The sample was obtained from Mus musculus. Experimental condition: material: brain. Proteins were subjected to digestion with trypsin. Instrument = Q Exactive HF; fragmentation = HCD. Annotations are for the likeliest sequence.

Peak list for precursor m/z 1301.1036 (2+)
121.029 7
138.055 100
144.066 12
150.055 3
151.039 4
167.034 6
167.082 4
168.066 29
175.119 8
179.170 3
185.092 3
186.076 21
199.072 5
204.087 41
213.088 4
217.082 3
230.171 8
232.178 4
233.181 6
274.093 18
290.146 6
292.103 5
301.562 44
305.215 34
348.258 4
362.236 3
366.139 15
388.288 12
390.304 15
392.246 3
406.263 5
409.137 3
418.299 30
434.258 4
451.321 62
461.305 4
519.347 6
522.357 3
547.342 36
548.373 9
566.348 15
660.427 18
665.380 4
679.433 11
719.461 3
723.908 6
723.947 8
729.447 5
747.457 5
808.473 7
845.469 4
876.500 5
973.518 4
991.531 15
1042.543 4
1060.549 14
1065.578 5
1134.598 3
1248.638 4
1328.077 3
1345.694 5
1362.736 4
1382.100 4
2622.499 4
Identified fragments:
305.215	intact tag
390.304	a1+
418.299	b1+
451.321	y1+
519.347	a2+
547.342	b2+
566.348	y2+
660.427	b3+
679.433	y3+
719.461	a4+
729.447	b4-H2O+
747.457	b4+
808.473	y4+
876.500	b5+
973.518	b6-H2O+
991.531	b6+
1060.549	b7-H3PO4+
1065.578	y6+
1134.598	y7-H3PO4+
1248.638	y8-H3PO4+
1345.694	y9-H3PO4+
Top candidate: (tmtpro)-LELSEDS(ph)PNS(ph)EQELDK(tmtpro), confident
Modified residues: a TMTpro tag on the N-terminus, phosphorylation on S7, phosphorylation on S10 and a TMTpro tag on K16 | Elemental formula: C91[13C]14H173N21[15N]4O46P2 | Matched intensity: 40% | Cleavages seen: 11 of 15 | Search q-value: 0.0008 | Precursor neutral mass: 2600.193 Da | Order not fixed by the main ion series: S7-S10, E11-Q12